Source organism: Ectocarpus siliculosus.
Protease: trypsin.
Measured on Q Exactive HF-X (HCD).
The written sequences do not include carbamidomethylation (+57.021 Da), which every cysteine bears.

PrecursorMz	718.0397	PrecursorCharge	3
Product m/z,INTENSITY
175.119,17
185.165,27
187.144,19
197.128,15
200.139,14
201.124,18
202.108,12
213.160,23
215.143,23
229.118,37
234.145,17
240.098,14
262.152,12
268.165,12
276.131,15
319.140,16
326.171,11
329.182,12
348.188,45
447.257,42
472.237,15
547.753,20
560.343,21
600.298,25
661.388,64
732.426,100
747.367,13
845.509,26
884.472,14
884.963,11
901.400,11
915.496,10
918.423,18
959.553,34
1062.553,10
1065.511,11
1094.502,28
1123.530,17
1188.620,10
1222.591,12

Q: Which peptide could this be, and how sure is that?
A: LTEQQFGNFQNLATIVNSK
Confidence: confident
Could also be: none in contention

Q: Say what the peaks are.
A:
ion	m/z
internal-IV-CO	185.17
a2	187.14
b2-H2O	197.13
internal-IV	213.16
y2	234.15
internal-FGN	319.14
b3-H2O	326.17
y3	348.19
y4	447.26
b4	472.24
y5	560.34
b5	600.30
y6	661.39
y7	732.43
b6	747.37
y8	845.51
b8-NH3	901.40
y9	959.55

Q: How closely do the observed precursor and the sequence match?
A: From the calculated m/z, 718.0393, an error of +0.6 ppm follows.